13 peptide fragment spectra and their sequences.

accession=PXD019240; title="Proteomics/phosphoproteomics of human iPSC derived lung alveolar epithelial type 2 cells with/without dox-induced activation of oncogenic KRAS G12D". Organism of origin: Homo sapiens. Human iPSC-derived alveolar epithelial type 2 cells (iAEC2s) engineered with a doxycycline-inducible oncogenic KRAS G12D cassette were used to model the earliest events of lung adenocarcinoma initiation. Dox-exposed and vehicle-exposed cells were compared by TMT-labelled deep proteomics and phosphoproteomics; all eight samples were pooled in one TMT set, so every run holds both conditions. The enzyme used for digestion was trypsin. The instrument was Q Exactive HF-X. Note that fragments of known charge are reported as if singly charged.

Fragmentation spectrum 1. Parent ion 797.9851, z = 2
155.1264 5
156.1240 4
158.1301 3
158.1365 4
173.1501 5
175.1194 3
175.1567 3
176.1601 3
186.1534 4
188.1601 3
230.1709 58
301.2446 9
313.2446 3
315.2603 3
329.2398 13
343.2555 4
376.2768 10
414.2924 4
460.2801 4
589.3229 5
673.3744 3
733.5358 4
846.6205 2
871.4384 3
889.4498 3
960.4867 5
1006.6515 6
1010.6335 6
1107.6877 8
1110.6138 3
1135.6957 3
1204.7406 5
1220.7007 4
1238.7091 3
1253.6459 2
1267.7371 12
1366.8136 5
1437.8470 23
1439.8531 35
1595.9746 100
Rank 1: [+229.1629]-VMEC[+57.0215]LK[+229.1629]K[+229.1629]
Assignment confidence: good
Formula: C62[13C]12H130N13[15N]3O17S2
Cleavages seen: 6 of 6
Species: Homo sapiens
Peak annotations:
230.17  intact tag
301.24  a(1)
329.24  b(1)
376.28  y(1)
460.28  b(2)
589.32  b(3)
733.54  y(2)
846.62  y(3)
1006.65  y(4)
1135.70  y(5)

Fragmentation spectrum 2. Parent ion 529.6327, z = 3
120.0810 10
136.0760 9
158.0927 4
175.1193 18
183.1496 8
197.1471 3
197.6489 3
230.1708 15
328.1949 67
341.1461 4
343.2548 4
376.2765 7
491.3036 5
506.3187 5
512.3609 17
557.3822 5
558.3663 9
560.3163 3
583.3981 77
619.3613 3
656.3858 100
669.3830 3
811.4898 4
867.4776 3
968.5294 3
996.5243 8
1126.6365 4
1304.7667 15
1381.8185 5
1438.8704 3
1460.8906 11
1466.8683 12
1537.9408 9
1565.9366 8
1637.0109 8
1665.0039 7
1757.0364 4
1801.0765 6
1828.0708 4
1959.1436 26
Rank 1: [+229.1629]-LYYEGLQDK[+229.1629]
Assignment confidence: good
Formula: C68[13C]8H117N13[15N]2O21
Cleavages seen: 6 of 8
Species: Homo sapiens
Peak annotations:
136.08  imm. Y
230.17  intact tag
343.25  b(1)
376.28  y(1)
491.30  y(2)
506.32  b(2)
619.36  y(3)
669.38  b(3)
968.53  b(6)

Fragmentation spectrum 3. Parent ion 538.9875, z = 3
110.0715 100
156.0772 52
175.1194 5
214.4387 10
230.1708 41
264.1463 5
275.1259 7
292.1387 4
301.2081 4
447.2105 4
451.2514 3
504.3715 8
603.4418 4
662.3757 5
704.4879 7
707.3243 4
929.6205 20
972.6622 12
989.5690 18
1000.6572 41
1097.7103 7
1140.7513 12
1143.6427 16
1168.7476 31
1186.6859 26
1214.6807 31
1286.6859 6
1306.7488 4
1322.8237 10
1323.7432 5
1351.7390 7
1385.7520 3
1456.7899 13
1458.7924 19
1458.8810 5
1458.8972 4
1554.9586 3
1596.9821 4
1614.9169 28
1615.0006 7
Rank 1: [+229.1629]-ALK[+229.1629]ASAPAPGHH
Assignment confidence: firm
Formula: C67[13C]8H121N19[15N]2O18
Cleavages seen: 7 of 11
Species: Homo sapiens
Peak annotations:
110.07  imm. H
156.08  y(1)
230.17  intact tag
275.13  y(2)-H2O
292.14  int. PGH
301.21  b(1)
447.21  y(4)
929.62  b(5)
972.66  a(6)
1000.66  b(6)
1097.71  b(7)
1140.75  a(8)
1168.75  b(8)
1322.82  b(10)

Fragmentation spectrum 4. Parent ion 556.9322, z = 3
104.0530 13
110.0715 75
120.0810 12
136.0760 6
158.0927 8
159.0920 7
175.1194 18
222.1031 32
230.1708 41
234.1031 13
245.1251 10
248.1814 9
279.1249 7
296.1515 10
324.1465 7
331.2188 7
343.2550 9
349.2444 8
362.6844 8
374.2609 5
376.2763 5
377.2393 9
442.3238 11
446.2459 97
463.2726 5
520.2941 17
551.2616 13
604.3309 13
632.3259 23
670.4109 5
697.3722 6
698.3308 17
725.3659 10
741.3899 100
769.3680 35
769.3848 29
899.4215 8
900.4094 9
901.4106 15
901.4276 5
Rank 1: [+229.1629]-TDWHMAFTGMSR
Assignment confidence: firm
Formula: C70[13C]4H110N19[15N]O20S2
Cleavages seen: 8 of 11
Species: Homo sapiens
Peak annotations:
104.05  imm. M
110.07  imm. H
120.08  imm. F
158.09  y(1)-NH3
159.09  imm. W
175.12  y(1)
230.17  intact tag
245.13  y(2)-NH3
296.15  int. WH-CO
324.15  int. WH
331.22  b(1)
446.25  b(2)
551.26  y(5)
604.33  a(3)
632.33  b(3)
698.33  y(6)
741.39  a(4)
769.37  y(7)
769.38  b(4)

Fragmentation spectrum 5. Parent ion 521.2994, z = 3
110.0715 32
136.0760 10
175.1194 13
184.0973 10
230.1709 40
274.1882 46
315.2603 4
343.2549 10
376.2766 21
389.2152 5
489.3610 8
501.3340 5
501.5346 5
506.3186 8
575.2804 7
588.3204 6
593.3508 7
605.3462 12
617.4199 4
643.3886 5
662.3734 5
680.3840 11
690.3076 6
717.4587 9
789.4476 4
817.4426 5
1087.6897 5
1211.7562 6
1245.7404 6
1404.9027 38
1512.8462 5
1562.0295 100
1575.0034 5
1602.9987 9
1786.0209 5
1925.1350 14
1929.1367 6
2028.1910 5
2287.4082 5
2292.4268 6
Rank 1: [+229.1629]-TVQEEEQLK[+229.1629]
Assignment confidence: good
Formula: C62[13C]8H118N14[15N]2O23
Cleavages seen: 3 of 8
Species: Homo sapiens
Peak annotations:
230.17  intact tag
376.28  y(1)
489.36  y(2)
617.42  y(3)

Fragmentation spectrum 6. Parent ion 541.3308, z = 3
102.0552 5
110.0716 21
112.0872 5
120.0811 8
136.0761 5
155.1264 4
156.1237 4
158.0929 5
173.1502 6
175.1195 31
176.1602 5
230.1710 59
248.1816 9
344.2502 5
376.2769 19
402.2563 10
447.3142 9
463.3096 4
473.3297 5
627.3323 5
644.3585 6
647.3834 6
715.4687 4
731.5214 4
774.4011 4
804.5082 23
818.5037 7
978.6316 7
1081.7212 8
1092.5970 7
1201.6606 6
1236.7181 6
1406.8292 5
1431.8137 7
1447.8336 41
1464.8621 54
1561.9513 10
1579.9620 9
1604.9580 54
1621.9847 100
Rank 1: [+229.1629]-REEFVSIK[+229.1629]R
Assignment confidence: good
Formula: C67[13C]8H126N18[15N]2O19
Cleavages seen: 3 of 8
Species: Homo sapiens
Peak annotations:
102.06  imm. E
112.09  imm. R-NH3
120.08  imm. F
158.09  y(1)-NH3
175.12  y(1)
230.17  intact tag
627.33  b(3)-NH3
644.36  b(3)
715.47  y(4)-NH3
774.40  b(4)-NH3
978.63  y(6)
1236.72  y(8)
1621.98  p

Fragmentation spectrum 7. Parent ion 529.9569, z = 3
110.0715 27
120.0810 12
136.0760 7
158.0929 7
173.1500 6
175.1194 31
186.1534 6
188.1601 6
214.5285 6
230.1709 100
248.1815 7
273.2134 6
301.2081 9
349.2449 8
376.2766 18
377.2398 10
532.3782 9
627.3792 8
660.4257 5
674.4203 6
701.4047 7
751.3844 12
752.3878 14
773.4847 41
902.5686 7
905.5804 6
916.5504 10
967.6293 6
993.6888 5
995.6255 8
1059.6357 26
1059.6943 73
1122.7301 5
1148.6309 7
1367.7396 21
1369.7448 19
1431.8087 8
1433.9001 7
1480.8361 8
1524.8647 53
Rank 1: [+229.1629]-FTTGDAM[+15.9949]SK[+229.1629]R
Assignment confidence: good
Formula: C62[13C]8H116N16[15N]2O21S
Cleavages seen: 4 of 9
Species: Homo sapiens
Peak annotations:
120.08  imm. F
158.09  y(1)-NH3
175.12  y(1)
230.17  intact tag
301.21  y(3)-H2O²⁺
349.24  a(1)
377.24  b(1)
532.38  y(2)
751.38  b(5)
773.48  y(5)-CH4SO

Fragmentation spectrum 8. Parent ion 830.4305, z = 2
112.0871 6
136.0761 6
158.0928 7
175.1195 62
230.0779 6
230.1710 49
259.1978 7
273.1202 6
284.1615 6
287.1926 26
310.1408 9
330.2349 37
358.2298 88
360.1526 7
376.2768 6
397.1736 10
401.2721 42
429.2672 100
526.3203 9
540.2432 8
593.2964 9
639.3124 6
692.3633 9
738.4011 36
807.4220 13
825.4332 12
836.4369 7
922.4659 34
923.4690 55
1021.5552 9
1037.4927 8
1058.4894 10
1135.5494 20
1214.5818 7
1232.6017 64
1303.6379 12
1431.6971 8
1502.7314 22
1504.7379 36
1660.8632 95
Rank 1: [+229.1629]-GAAPPDSPVVYSDR
Assignment confidence: firm
Formula: C70[13C]4H115N18[15N]O24
Cleavages seen: 10 of 13
Species: Homo sapiens
Peak annotations:
112.09  imm. R-NH3
136.08  imm. Y
158.09  y(1)-NH3
175.12  y(1)
230.17  intact tag
259.20  a(1)
273.12  y(2)-NH3
284.16  int. SPV
287.19  b(1)
310.14  int. PPD
330.23  a(2)
358.23  b(2)
360.15  y(3)-NH3
397.17  int. PPDS
401.27  a(3)
429.27  b(3)
526.32  b(4)
540.24  y(4)
593.30  int. PPDSPV
639.31  y(5)
738.40  b(6)
807.42  b(7)-H2O
825.43  b(7)
1021.56  b(9)
1037.49  y(9)
1214.58  y(11)-NH3

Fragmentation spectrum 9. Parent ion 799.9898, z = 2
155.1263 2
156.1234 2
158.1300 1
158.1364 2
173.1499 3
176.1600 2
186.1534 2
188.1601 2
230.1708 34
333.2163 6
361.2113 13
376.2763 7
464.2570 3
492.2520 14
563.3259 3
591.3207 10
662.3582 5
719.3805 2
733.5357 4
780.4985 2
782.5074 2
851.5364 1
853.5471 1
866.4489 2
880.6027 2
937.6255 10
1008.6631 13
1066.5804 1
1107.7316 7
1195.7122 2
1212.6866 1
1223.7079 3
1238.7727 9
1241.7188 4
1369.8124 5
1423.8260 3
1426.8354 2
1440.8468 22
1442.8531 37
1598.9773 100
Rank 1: [+229.1629]-MMVAGFK[+229.1629]K[+229.1629]
Assignment confidence: firm
Formula: C65[13C]12H130N13[15N]3O15S2
Cleavages seen: 7 of 7
Species: Homo sapiens
Peak annotations:
230.17  intact tag
333.22  a(1)
361.21  b(1)
376.28  y(1)
464.26  a(2)
492.25  b(2)
563.33  a(3)
591.32  b(3)
662.36  b(4)
719.38  b(5)
733.54  y(2)
866.45  b(6)
880.60  y(3)
937.63  y(4)
1008.66  y(5)
1107.73  y(6)
1195.71  a(7)
1223.71  b(7)
1238.77  y(7)
1598.98  p

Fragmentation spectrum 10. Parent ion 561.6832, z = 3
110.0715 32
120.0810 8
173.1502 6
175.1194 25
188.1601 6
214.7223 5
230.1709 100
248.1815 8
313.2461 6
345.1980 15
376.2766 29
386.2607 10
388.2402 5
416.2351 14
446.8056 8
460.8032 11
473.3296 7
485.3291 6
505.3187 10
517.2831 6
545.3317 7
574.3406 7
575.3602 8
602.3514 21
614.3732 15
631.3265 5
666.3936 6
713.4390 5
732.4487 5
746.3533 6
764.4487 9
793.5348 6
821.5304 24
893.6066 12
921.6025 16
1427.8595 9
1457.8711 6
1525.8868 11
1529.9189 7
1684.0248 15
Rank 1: [+229.1629]-SFK[+229.1629]VPPPTPVR
Assignment confidence: good
Formula: C74[13C]8H133N17[15N]2O18
Cleavages seen: 4 of 10
Species: Homo sapiens
Peak annotations:
120.08  imm. F
175.12  y(1)
230.17  intact tag
460.80  b(4)²⁺
666.39  y(6)
793.53  a(3)
821.53  b(3)

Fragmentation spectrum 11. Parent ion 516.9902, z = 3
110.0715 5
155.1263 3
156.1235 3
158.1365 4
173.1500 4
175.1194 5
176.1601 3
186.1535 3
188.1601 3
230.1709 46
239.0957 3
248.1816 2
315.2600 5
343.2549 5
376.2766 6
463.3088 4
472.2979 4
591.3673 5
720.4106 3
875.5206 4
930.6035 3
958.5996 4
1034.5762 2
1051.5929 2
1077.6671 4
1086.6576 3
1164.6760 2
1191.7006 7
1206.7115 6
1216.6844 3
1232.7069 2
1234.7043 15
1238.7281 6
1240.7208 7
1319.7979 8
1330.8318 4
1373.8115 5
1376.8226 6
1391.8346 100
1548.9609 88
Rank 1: [+229.1629]-IEK[+229.1629]EQSK[+229.1629]
Assignment confidence: good
Formula: C60[13C]12H124N13[15N]3O20
Cleavages seen: 6 of 6
Peak annotations:
230.17  intact tag
315.26  a(1)
343.25  b(1)
376.28  y(1)
463.31  y(2)
472.30  b(2)
591.37  y(3)
720.41  y(4)
930.60  a(4)
958.60  b(4)
1077.67  y(5)
1086.66  b(5)
1206.71  y(6)
1548.96  p

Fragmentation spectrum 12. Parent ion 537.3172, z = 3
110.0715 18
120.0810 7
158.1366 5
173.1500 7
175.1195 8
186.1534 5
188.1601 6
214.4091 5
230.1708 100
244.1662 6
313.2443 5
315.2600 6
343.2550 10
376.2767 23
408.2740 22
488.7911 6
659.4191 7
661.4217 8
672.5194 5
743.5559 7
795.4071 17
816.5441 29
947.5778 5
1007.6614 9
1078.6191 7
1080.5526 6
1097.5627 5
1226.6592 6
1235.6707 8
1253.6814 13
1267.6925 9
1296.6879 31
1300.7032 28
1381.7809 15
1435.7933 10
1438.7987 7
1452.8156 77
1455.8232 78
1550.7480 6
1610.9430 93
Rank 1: [+229.1629]-LK[+229.1629]DC[+57.0215]MQK[+229.1629]
Assignment confidence: good
Formula: C61[13C]12H127N14[15N]3O18S2
Cleavages seen: 3 of 6
Species: Homo sapiens
Peak annotations:
230.17  intact tag
315.26  a(1)
343.26  b(1)
376.28  y(1)
408.27  b(3)²⁺
672.52  a(2)
795.41  y(4)
1267.69  y(6)

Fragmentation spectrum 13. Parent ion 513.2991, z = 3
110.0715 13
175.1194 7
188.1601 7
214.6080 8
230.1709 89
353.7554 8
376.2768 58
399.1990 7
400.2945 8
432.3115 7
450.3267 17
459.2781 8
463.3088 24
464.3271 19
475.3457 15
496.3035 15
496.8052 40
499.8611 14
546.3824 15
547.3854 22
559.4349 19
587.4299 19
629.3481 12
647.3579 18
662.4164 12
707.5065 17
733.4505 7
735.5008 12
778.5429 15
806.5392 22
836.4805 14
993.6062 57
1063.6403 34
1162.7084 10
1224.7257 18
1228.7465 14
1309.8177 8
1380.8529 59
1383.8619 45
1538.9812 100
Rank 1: [+229.1629]-TQSTVESLSK[+229.1629]
Assignment confidence: good
Formula: C60[13C]8H118N14[15N]2O23
Cleavages seen: 4 of 9
Peak annotations:
230.17  intact tag
376.28  y(1)
459.28  b(2)
463.31  y(2)
629.35  b(4)-H2O
647.36  b(4)